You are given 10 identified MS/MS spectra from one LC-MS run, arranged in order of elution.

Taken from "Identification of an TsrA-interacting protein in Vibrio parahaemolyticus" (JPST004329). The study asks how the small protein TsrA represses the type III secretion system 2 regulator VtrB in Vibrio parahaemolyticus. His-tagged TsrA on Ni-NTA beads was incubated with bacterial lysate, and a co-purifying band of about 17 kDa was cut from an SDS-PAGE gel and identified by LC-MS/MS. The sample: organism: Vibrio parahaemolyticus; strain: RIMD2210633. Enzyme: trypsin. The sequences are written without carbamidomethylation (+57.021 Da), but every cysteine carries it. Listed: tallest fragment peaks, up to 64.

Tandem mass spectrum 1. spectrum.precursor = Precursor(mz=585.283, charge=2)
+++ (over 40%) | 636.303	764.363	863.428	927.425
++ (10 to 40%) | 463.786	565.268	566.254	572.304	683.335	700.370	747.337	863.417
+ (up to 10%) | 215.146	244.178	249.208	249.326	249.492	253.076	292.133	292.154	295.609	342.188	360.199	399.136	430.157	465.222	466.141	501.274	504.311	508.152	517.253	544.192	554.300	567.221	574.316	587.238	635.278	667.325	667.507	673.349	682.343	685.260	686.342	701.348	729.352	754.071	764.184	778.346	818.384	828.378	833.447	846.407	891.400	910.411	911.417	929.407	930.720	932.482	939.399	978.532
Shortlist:
#1 EIYQASM[+15.9949]SPK | highly likely, 90%
Modified residues: oxidation on M7
Matched intensity: 52%
Backbone bonds with an ion: 4 of 9
Observed mass: 1168.551 Da
Ion assignments: 636.303 is y6 | 927.425 is y8 | 764.363 is y7 | 863.428 is y8-CH4SO | 565.268 is y5 | 747.337 is y7-NH3 | 572.304 is y6-CH4SO | 910.411 is y8-NH3

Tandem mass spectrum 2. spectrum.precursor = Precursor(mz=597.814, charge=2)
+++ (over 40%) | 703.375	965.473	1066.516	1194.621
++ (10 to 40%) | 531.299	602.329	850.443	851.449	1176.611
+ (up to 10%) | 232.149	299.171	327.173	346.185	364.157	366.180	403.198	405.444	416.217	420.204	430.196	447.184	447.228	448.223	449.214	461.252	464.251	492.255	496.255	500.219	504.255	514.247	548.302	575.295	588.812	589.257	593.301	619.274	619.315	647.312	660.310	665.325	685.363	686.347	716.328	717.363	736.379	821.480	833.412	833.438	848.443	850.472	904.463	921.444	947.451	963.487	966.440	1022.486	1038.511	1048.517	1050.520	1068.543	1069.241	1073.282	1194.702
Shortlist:
#1 KTDFTAALDGR | almost certain, 99%
Modified residues: none
Matched intensity: 77%
Backbone bonds with an ion: 8 of 10
Observed mass: 1193.613 Da
Ion assignments: 1066.516 is y10 | 965.473 is y9 | 1194.621 is p | 703.375 is y7 | 851.449 is y8 isotope | 850.443 is y8 | 602.329 is y6 | 531.299 is y5 | 963.487 is b9 | 588.812 is p-H2O++ | 947.451 is y9-H2O | 464.251 is a4 | 593.301 is b5 | 1048.517 is y10-H2O | 848.443 is b8 | 327.173 is b3-H2O | 492.255 is b4 | 575.295 is b5-H2O | 647.312 is b6-NH3 | 833.412 is y8-NH3 | 685.363 is y7-H2O | 416.217 is b8-NH3++ | 717.363 is b7-H2O | 686.347 is y7-NH3

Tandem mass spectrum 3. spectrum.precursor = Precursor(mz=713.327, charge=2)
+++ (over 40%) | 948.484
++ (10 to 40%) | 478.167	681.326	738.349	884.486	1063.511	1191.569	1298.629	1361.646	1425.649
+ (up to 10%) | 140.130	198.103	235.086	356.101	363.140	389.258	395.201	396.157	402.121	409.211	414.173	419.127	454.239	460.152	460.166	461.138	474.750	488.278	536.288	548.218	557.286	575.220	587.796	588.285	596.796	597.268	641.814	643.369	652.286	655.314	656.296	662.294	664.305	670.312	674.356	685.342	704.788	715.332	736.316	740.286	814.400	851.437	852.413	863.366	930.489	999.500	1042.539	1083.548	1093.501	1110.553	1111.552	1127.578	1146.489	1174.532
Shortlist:
#1 SM[+15.9949]QDPISDM[+15.9949]LTR | almost certain, 99%
Modified residues: oxidation on M2 and oxidation on M9
Matched intensity: 58%
Backbone bonds with an ion: 7 of 11
Observed mass: 1424.639 Da
Ion assignments: 948.484 is y8 | 1425.649 is p | 738.349 is y6 | 1063.511 is y9 | 478.167 is b4 | 681.326 is p-CH4SO++ | 1191.569 is y10 | 1174.532 is y10-NH3 | 1127.578 is y10-CH4SO | 363.140 is b3 | 851.437 is y7 | 536.288 is y4 | 460.152 is b4-H2O | 674.356 is y6-CH4SO | 461.138 is b4-NH3 | 575.220 is b5 | 930.489 is y8-H2O | 474.750 is y8++ | 389.258 is y3

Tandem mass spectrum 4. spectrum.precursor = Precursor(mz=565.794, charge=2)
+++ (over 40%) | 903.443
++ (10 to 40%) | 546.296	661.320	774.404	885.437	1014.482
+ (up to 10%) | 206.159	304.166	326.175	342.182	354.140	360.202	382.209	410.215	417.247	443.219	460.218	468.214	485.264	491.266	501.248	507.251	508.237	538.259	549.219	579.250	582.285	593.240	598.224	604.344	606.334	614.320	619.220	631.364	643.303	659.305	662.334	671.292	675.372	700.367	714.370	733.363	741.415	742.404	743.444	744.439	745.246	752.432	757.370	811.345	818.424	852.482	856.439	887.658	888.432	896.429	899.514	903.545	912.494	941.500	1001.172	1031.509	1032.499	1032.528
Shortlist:
#1 VQELDELER | almost certain, 99%
Modified residues: none
Matched intensity: 63%
Backbone bonds with an ion: 7 of 8
Observed mass: 1129.573 Da
Ion assignments: 903.443 is y7 | 661.320 is y5 | 774.404 is y6 | 546.296 is y4 | 1014.482 is y8-NH3 | 885.437 is y7-H2O | 417.247 is y3 | 1031.509 is y8 | 643.303 is y5-H2O | 507.251 is y8-H2O++ | 304.166 is y2 | 757.370 is y6-NH3 | 443.219 is y7-H2O++

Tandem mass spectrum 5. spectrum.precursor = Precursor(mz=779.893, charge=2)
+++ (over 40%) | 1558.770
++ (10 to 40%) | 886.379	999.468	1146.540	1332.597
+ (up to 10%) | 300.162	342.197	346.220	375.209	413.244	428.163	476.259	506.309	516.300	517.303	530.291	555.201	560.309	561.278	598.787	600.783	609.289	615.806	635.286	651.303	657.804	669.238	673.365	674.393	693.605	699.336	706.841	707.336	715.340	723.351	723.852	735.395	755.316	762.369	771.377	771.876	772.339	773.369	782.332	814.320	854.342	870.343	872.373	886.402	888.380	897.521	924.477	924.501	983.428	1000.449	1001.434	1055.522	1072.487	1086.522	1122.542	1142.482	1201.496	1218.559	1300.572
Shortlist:
#1 LLDAFLNHCEQAK | almost certain, 99%
Modified residues: only the fixed ones
Matched intensity: 69%
Backbone bonds with an ion: 9 of 12
Observed mass: 1557.771 Da
Ion assignments: 1558.770 is p | 999.468 is y8 | 1146.540 is y9 | 886.379 is y7 | 1332.597 is y11 | 772.339 is y6 | 771.876 is p-NH3++ isotope | 771.377 is p-NH3++ | 755.316 is y6-NH3 | 723.852 is y12++ isotope | 609.289 is y10++ | 707.336 is b12++ isotope | 657.804 is y11-H2O++ | 560.309 is b5 | 723.351 is y12++ | 924.501 is b8 | 342.197 is b3 | 600.783 is y10-NH3++ | 413.244 is b4 | 706.841 is b12++ | 635.286 is y5 | 555.201 is int. HCEQ

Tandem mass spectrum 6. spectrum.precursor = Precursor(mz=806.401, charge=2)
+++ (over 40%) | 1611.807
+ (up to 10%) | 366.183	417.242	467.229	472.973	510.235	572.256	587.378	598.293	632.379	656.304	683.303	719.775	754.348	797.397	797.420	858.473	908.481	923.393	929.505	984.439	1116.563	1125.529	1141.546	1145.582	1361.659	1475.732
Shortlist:
#1 HIDTSEADAAIAELR | highly likely, 90%
Modified residues: none
Matched intensity: 86%
Backbone bonds with an ion: 6 of 14
Observed mass: 1610.787 Da
Ion assignments: 1611.807 is p | 1361.659 is y13 | 683.303 is b6 | 1145.582 is y11 | 858.473 is y8 | 929.505 is y9 | 467.229 is b4 | 754.348 is b7 | 417.242 is y3 | 598.293 is b12++ | 797.397 is p-H2O++ | 366.183 is b3

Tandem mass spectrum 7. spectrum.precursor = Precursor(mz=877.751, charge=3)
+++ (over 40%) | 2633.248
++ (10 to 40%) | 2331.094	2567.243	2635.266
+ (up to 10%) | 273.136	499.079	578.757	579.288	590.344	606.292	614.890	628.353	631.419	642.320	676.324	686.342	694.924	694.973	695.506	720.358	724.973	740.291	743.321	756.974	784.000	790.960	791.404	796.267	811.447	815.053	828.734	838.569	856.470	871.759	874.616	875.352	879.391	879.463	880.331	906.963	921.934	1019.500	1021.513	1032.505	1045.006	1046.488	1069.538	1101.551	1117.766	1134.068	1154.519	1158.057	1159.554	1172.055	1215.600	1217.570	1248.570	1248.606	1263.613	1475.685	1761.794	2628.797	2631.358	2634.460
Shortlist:
#1 HYEIVFMVHPDQSEQVAGM[+15.9949]IER | highly likely, 90%
Modified residues: oxidation on M19
Matched intensity: 15%
Backbone bonds with an ion: 9 of 21
Observed mass: 2630.231 Da
Ion assignments: 2331.094 is y20 | 1475.685 is y13 | 642.320 is b5 | 791.404 is y7 | 1019.500 is b8 | 273.136 is a2 | 1101.551 is y19++ | 1045.006 is y18++ | 1069.538 is y19-CH4SO++ | 921.934 is y16++ | 1263.613 is y11 | 871.759 is p-H2O+++

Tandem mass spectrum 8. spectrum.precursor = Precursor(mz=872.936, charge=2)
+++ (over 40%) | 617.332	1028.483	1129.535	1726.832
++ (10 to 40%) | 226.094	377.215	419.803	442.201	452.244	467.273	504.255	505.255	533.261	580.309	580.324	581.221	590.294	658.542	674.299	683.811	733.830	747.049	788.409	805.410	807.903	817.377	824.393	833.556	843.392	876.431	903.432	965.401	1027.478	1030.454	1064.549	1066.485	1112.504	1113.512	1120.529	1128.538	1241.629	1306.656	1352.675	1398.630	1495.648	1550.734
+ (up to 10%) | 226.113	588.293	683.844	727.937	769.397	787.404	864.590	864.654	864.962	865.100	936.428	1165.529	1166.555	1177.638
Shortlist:
#1 IFNELTSNM[+15.9949]VNAFTK | highly likely, 90%
Modified residues: oxidation on M9
Matched intensity: 19%
Backbone bonds with an ion: 6 of 14
Observed mass: 1743.857 Da
Ion assignments: 617.332 is b5 | 805.410 is b7 | 1352.675 is y12-H2O | 580.309 is y5 | 1128.538 is y10 | 377.215 is y3-H2O | 504.255 is b4 | 1027.478 is y9 | 1066.485 is b9 | 1241.629 is y11 | 787.404 is b7-H2O

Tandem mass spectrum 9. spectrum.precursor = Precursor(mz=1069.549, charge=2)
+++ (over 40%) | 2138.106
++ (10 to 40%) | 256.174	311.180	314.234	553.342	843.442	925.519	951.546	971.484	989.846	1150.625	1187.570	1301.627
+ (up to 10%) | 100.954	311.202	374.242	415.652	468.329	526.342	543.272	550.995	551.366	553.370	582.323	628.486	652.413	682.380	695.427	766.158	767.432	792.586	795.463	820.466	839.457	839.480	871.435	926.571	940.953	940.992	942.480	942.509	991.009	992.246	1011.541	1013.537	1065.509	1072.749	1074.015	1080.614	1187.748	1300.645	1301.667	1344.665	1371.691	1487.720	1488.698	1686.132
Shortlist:
#1 GVTPVVVDAIESTDAFYVAGK | highly likely, 90%
Modified residues: none
Matched intensity: 45%
Backbone bonds with an ion: 9 of 20
Observed mass: 2137.083 Da
Ion assignments: 2138.106 is p | 1187.570 is y11 | 951.546 is b10 | 971.484 is y9 | 553.342 is b6 | 820.466 is b9-H2O | 940.992 is y18++ | 1371.691 is y13 | 767.432 is b8 | 374.242 is y4 | 652.413 is b7 | 1080.614 is b11 | 1300.645 is y12

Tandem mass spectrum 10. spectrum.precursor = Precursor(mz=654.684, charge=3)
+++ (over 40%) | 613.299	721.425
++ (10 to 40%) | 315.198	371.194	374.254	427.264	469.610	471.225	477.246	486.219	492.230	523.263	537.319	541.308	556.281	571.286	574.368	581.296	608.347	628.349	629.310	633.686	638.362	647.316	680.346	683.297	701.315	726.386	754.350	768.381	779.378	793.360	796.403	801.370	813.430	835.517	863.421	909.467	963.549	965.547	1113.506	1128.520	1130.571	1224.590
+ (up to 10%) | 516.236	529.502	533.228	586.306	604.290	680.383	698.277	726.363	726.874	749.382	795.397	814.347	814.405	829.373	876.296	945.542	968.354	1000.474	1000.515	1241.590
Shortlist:
#1 DLAQQGISADELLAYLNK | highly likely, 90%
Modified residues: none
Matched intensity: 36%
Backbone bonds with an ion: 8 of 17
Observed mass: 1961.030 Da
Ion assignments: 721.425 is y6 | 613.299 is b6 | 608.347 is y5 | 813.430 is b8 | 726.386 is b7 | 1224.590 is b12-NH3 | 1128.520 is b11 | 796.403 is b8-NH3 | 963.549 is y8 | 556.281 is b5 | 1241.590 is b12 | 945.542 is y8-H2O | 795.397 is b8-H2O